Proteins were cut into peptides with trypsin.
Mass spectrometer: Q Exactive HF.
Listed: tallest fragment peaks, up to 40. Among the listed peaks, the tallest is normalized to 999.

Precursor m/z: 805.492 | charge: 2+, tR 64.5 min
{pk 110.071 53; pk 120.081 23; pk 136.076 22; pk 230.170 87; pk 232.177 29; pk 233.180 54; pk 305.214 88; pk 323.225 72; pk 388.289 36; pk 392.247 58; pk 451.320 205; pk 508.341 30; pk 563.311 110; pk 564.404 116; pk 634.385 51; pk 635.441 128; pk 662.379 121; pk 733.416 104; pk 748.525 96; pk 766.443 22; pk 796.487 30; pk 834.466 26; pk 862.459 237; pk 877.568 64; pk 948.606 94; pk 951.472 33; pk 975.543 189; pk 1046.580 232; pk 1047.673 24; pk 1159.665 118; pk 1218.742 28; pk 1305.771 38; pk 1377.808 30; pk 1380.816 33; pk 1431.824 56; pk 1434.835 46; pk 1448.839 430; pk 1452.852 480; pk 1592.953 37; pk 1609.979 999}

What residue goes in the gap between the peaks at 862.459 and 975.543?
The gap equals 113.084 and corresponds to leucine or isoleucine (L/I), which has a residue mass of 113.084.

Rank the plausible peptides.
[TMTpro]-SGNVAELALK[TMTpro], 0.99

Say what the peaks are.
1609.979 p, 862.459 b6, 1046.580 b8, 451.320 y1, 975.543 b7, 635.441 y3, 662.379 b4, 1159.665 b9, 564.404 y2, 563.311 b3, 733.416 b5, 748.525 y4, 948.606 y6, 305.214 cleaved tag, 877.568 y5, 392.247 b1, 634.385 a4, 796.487 p-H2O++, 1218.742 y9, 834.466 a6, 1047.673 y7

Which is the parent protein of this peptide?
Nuclear autoantigenic sperm protein (Nasp, Q66HD3), residues 650 to 659.

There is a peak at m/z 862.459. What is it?
Identity of m/z 862.459: b6 - the first 6 residues (SGNVAE), charge 1+.

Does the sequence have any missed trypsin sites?
Zero missed sites.

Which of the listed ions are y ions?
y1, y2, y3, y4, y5, y6, y7 and y9.